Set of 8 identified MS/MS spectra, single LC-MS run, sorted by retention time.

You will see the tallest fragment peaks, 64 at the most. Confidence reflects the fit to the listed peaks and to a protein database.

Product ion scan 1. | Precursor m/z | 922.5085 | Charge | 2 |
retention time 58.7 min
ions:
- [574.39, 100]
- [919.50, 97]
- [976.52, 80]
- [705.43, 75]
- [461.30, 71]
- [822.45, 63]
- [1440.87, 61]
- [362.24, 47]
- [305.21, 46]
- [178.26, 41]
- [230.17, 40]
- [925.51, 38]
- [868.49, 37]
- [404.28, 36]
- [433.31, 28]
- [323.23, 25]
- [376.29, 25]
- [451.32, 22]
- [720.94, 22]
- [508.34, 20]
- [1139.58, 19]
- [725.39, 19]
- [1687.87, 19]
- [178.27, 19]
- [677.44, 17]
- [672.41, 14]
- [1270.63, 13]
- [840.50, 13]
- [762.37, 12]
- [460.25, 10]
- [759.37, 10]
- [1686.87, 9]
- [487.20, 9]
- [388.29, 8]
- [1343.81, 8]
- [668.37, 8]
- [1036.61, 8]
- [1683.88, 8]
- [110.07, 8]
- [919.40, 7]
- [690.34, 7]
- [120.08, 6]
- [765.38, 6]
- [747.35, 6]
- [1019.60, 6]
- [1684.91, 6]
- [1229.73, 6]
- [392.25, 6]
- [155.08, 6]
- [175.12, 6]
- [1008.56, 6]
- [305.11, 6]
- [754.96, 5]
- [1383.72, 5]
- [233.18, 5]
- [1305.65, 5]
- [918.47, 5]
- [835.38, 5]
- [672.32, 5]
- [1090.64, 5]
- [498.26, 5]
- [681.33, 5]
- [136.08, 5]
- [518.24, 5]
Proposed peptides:
1) (tmtpro)-GVLMYGPPGC(cam)GK(tmtpro): high, 99%
Elemental formula: C70[13C]14H136N16[15N]4O21S2
Calculated monoisotopic mass: 1842.9981 Da
Error: +2.3 ppm
Bond coverage: 11 of 11
Assignments:
136.08 → immonium Y
155.08 → internal GP
305.21 → tag ion
362.24 → b1+
433.31 → a2+
451.32 → y1+
460.25 → y6++
461.30 → b2+
508.34 → y2+
574.39 → b3+
668.37 → y3+
677.44 → a4+
705.43 → b4+
725.39 → y4+
822.45 → y5+
840.50 → a5+
868.49 → b5+
919.50 → y6+
925.51 → b6+
976.52 → y7+
1139.58 → y8+
1270.63 → y9+
1383.72 → y10+

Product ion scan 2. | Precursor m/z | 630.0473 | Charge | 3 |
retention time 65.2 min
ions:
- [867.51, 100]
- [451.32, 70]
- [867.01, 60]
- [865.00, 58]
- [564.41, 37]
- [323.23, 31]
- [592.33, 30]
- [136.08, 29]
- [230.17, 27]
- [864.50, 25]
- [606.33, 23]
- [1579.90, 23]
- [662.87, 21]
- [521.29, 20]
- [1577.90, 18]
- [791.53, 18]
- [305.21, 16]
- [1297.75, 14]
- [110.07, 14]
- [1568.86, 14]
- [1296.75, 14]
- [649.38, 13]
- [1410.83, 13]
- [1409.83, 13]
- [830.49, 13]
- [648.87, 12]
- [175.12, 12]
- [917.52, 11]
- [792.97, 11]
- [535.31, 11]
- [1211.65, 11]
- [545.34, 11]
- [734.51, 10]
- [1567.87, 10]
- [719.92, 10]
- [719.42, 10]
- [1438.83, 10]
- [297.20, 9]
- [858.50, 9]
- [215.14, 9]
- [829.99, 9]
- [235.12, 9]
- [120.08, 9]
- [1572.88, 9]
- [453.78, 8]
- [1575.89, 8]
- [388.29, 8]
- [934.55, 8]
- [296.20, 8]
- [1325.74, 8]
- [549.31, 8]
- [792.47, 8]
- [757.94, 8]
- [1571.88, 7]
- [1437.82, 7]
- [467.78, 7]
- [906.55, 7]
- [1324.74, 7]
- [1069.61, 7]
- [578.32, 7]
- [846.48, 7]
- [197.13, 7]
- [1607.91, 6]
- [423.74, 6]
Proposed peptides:
1) (tmtpro)-RTPFGAYGGLLK(tmtpro): high, 99%
Elemental formula: C76[13C]14H144N18[15N]4O21
Calculated monoisotopic mass: 1887.1227 Da
Error: -1.4 ppm
Bond coverage: 6 of 11
Assignments:
120.08 → immonium F
136.08 → immonium Y
305.21 → tag ion
423.74 → b5-NH3++
451.32 → y1+
467.78 → b6++
545.34 → b2-NH3+
549.31 → b7++
564.41 → y2+
606.33 → b9++
662.87 → b10++
719.42 → b11++
719.92 → b11++ iso1
734.51 → y4+
791.53 → y5+
846.48 → b5-NH3+
906.55 → a6+
917.52 → b6-NH3+
934.55 → b6+
1211.65 → b9+
1296.75 → a10+
1297.75 → a10+ iso1
1324.74 → b10+
1325.74 → b10+ iso1
1409.83 → y11-H2O+
1410.83 → y11-H2O+ iso1
1437.82 → b11+
1438.83 → b11+ iso1

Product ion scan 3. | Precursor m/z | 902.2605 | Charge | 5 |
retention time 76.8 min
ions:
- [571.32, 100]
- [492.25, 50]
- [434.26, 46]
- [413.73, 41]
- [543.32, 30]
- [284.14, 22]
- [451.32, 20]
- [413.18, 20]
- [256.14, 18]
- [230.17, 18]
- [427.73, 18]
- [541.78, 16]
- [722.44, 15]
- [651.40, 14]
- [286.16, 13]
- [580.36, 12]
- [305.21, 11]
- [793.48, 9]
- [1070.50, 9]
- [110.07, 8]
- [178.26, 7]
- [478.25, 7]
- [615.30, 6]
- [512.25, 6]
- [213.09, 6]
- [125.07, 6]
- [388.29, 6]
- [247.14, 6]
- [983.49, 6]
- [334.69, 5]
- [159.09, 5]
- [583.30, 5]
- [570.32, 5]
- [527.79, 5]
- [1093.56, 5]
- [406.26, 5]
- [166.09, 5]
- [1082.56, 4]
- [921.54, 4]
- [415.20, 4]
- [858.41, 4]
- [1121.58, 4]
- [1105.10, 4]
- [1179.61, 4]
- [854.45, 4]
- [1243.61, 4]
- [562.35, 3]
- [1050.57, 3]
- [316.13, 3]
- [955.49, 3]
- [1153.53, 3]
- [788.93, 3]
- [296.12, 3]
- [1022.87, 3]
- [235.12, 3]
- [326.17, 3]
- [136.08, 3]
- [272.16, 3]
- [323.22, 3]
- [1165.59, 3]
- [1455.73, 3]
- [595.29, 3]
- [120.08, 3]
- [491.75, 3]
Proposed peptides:
1) (tmtpro)-EHPWEVM(ox)PDLYFYRDPEEIEK(tmtpro)EEQAAAEK(tmtpro): high, 99%
Elemental formula: C185[13C]21H307N41[15N]6O63S
Calculated monoisotopic mass: 4506.2511 Da
Error: +3.3 ppm
Bond coverage: 17 of 28
Assignments:
110.07 → immonium H
120.08 → immonium F
136.08 → immonium Y
159.09 → immonium W
213.09 → internal PD
235.12 → internal HP
256.14 → internal PW-CO
284.14 → internal PW
286.16 → b2++
305.21 → tag ion
316.13 → internal WE
326.17 → internal PDL
334.69 → b3++
406.26 → a1+
413.18 → internal PWE
415.20 → internal WEV
427.73 → b4++
434.26 → b1+
451.32 → y1+
492.25 → b5++
512.25 → internal PWEV
541.78 → b6++
543.32 → a2+
562.35 → y2-H2O+
571.32 → b2+
580.36 → y2+
615.30 → b7++
651.40 → y3+
722.44 → y4+
793.48 → y5+
854.45 → b4+
921.54 → y6+
955.49 → a5+
983.49 → b5+
1022.87 → y20+++
1050.57 → y7+
1082.56 → b6+
1093.56 → y22+++
1105.10 → y14++
1165.59 → b7-CH4SO+
1179.61 → y8+

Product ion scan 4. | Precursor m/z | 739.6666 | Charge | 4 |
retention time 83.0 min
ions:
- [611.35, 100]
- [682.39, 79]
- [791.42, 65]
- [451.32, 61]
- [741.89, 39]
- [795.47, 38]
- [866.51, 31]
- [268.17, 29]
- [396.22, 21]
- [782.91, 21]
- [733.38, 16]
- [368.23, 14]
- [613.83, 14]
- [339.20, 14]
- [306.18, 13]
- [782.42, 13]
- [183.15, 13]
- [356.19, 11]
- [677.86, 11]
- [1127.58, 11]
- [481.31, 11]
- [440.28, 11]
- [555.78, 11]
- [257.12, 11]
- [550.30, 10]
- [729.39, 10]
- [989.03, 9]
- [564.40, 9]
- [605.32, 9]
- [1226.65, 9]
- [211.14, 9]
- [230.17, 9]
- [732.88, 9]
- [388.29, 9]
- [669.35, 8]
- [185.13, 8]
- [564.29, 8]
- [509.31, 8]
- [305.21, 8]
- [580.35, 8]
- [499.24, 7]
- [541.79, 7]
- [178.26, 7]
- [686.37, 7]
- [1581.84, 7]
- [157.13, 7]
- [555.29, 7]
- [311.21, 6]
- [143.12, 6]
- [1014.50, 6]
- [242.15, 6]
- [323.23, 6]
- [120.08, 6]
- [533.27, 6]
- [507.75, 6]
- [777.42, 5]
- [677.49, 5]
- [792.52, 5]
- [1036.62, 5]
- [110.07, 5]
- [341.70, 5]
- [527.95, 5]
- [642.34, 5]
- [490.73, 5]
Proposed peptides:
1) (tmtpro)-NFYGGNGIVGAQVPLGAGIALAC(cam)K(tmtpro): fairly high, 90%
Elemental formula: C121[13C]14H217N31[15N]4O36S
Calculated monoisotopic mass: 2954.6297 Da
Error: +2.6 ppm
Bond coverage: 11 of 23
Assignments:
120.08 → immonium F
157.13 → internal IA-CO
183.15 → internal PL-CO
185.13 → internal IA
211.14 → internal PL
242.15 → internal LGA
257.12 → internal GAQ
268.17 → internal PLG
305.21 → tag ion
306.18 → y2++
339.20 → internal PLGA
341.70 → y3++
356.19 → internal VGAQ
396.22 → internal AQVP
451.32 → y1+
509.31 → internal PLGAGI
611.35 → y2+
682.39 → y3+
729.39 → b3+
795.47 → y4+
866.51 → y5+
1014.50 → b7+
1036.62 → y7+
1127.58 → b8+
1226.65 → b9+
1581.84 → b13+

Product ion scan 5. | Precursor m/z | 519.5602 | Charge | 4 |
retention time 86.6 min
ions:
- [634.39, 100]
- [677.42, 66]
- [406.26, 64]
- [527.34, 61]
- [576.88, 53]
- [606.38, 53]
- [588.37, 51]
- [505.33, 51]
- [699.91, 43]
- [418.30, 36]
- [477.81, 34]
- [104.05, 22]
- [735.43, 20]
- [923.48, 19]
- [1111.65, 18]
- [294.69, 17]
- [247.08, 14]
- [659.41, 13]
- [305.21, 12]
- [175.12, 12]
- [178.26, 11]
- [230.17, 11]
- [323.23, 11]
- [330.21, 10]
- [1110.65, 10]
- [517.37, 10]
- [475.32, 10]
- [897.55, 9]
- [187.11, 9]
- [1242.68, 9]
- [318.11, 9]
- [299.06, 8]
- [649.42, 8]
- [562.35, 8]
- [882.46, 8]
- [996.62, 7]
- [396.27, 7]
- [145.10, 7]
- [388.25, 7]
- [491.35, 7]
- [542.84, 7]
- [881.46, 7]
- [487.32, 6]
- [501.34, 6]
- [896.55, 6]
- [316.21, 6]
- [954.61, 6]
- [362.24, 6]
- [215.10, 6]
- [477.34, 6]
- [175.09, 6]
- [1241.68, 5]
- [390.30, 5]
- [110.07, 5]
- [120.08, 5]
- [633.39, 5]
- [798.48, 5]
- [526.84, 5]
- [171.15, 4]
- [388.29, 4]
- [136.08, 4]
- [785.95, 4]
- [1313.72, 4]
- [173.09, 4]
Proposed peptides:
1) (tmtpro)-TVTAMDVVYALK(tmtpro)R: high, 99%
Elemental formula: C81[13C]14H161N19[15N]4O25S
Calculated monoisotopic mass: 2074.2106 Da
Error: +0.5 ppm
Bond coverage: 10 of 12
Assignments:
104.05 → immonium M
136.08 → immonium Y
145.10 → internal TA-CO
173.09 → internal TA
175.12 → y1+
187.11 → internal DV-CO
215.10 → internal DV
247.08 → internal MD
305.21 → tag ion
318.11 → internal AMD
396.27 → y4++
406.26 → b1+
477.34 → a2+
477.81 → y5++
487.32 → b2-H2O+
505.33 → b2+
527.34 → y6++
576.88 → y7++
588.37 → b3-H2O+
606.38 → b3+
634.39 → y8++
649.42 → a4+
659.41 → b4-H2O+
677.42 → b4+
699.91 → y9++
735.43 → y10++
785.95 → y11++
923.48 → b6+
954.61 → y5+

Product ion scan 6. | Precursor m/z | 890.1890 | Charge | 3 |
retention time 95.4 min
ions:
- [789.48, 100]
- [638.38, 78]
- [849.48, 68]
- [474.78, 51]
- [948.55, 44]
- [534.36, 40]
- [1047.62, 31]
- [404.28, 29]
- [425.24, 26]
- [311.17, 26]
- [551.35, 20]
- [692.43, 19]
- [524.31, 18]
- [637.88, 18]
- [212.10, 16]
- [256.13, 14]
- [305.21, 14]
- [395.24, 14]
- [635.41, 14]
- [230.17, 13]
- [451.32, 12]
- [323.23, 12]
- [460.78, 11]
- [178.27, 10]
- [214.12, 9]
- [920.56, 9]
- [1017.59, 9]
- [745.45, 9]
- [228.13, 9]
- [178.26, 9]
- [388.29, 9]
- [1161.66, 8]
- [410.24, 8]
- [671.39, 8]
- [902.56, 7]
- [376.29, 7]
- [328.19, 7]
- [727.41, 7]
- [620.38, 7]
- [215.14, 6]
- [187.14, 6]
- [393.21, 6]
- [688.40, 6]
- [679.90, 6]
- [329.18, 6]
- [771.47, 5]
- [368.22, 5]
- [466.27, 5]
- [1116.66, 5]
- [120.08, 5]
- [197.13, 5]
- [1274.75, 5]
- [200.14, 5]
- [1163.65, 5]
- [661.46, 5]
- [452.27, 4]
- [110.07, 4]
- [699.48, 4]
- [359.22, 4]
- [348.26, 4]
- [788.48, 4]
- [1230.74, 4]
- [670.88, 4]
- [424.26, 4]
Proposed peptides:
1) (tmtpro)-VFSPNVVNLTLVDLPGM(ox)TK(tmtpro): fairly high, 90%
Elemental formula: C109[13C]14H204N24[15N]4O34S
Calculated monoisotopic mass: 2667.5167 Da
Error: +10.7 ppm
Bond coverage: 9 of 18
Assignments:
120.08 → immonium F
187.14 → internal LT-CO
197.13 → internal LT-H2O
200.14 → internal NL-CO
212.10 → internal PN
214.12 → internal NV
215.14 → internal LT
228.13 → internal NL
305.21 → tag ion
311.17 → internal PNV
328.19 → internal LVD
329.18 → internal NLT
376.29 → a1+
404.28 → b1+
410.24 → internal PNVV
425.24 → internal VDLP
451.32 → y1+
474.78 → y6-H2O++
534.36 → y2-H2O+
551.35 → b2+
620.38 → b3-H2O+
635.41 → y3-CH4SO+
638.38 → b3+
692.43 → y4-CH4SO+
789.48 → y5-CH4SO+
849.48 → b5+
902.56 → y6-CH4SO+
920.56 → a6+
948.55 → b6+
1017.59 → y7-CH4SO+
1047.62 → b7+
1116.66 → y8-CH4SO+
1161.66 → b8+
1274.75 → b9+

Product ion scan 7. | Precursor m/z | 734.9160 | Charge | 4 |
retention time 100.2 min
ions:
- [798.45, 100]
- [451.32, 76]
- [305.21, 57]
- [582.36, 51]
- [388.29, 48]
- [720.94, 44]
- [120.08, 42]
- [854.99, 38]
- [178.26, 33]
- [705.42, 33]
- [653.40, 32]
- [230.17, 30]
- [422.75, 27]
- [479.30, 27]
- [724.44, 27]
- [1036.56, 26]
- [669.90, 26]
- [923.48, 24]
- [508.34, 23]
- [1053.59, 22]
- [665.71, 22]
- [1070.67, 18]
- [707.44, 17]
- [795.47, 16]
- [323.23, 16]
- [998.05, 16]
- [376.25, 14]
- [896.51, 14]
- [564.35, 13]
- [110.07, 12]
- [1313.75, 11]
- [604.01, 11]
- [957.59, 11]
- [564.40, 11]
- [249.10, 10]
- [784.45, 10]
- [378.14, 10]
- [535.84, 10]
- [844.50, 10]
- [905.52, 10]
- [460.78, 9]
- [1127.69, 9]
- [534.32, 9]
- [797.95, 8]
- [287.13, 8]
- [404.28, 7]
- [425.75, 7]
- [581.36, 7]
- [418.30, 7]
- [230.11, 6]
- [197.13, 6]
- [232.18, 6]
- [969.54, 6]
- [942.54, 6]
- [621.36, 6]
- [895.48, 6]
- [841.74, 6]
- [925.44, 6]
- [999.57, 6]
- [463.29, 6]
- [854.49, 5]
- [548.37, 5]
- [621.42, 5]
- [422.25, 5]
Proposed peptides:
1) (tmtpro)-VVGFHLLGPNAGEITQGFAAAMK(tmtpro): high, 99%
Elemental formula: C122[13C]14H216N30[15N]4O35S
Calculated monoisotopic mass: 2935.6239 Da
Error: +3.7 ppm
Bond coverage: 18 of 22
Assignments:
110.07 → immonium H
120.08 → immonium F
230.11 → internal TQ
287.13 → internal TQG
305.21 → tag ion
404.28 → b1+
422.75 → b5++
451.32 → y1+
479.30 → b6++
535.84 → b7++
564.35 → b8++
582.36 → y2+
653.40 → y3+
669.90 → b10++
705.42 → b11++
707.44 → b4+
724.44 → y4+
795.47 → y5+
798.45 → b13++
844.50 → b5+
854.99 → b14++
896.51 → b15-H2O++
905.52 → b15++
942.54 → y6+
957.59 → b6+
969.54 → b16++
998.05 → b17++
999.57 → y7+
1070.67 → b7+
1127.69 → b8+

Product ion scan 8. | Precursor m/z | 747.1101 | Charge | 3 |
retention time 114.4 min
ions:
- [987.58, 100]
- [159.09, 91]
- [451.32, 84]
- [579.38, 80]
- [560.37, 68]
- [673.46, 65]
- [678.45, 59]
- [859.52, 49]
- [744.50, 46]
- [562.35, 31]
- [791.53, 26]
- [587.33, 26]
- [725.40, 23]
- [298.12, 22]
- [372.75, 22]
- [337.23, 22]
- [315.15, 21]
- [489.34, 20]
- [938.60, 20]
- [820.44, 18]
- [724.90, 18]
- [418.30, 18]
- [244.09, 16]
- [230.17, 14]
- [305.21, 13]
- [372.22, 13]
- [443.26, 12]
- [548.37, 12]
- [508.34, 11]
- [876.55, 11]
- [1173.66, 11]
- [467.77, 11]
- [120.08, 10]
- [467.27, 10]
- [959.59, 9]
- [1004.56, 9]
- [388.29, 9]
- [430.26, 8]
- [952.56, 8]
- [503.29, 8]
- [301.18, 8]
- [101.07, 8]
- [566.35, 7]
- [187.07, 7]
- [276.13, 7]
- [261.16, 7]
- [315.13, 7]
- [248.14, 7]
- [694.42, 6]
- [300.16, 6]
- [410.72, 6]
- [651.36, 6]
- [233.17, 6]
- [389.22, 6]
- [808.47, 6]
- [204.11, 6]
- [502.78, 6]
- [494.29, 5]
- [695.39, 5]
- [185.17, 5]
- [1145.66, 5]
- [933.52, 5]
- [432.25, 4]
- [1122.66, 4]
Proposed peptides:
1) (tmtpro)-LAALADQWQFLVQK(tmtpro): high, 99%
Elemental formula: C93[13C]14H169N21[15N]4O26
Calculated monoisotopic mass: 2238.3022 Da
Error: +2.8 ppm
Bond coverage: 13 of 13
Assignments:
101.07 → immonium Q
120.08 → immonium F
159.09 → immonium W
187.07 → internal AD
233.17 → internal FL-CO
244.09 → internal DQ
248.14 → internal QF-CO
261.16 → internal FL
276.13 → internal QF
300.16 → internal LAD
305.21 → tag ion
315.13 → internal ADQ
315.15 → internal QW
389.22 → internal QFL
418.30 → b1+
451.32 → y1+
489.34 → b2+
560.37 → b3+
562.35 → y2-NH3+
579.38 → y2+
673.46 → b4+
678.45 → y3+
744.50 → b5+
791.53 → y4+
859.52 → b6+
938.60 → y5+
959.59 → a7+
987.58 → b7+
1145.66 → a8+
1173.66 → b8+
Likely interfering peptide: (tmtpro)-SLADELALVDVLEDK(tmtpro) (3+), giving y2+ 566.35, y3+ 695.39, y4+ 808.47, b5+ 820.44, b6+ 933.52, b7+ 1004.56

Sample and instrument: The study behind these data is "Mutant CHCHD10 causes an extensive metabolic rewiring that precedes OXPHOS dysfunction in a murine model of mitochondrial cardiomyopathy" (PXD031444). The sample was obtained from Mus musculus. Sample conditions: material: heart. The digesting enzyme was trypsin. Acquisition: HCD on Orbitrap Fusion Lumos.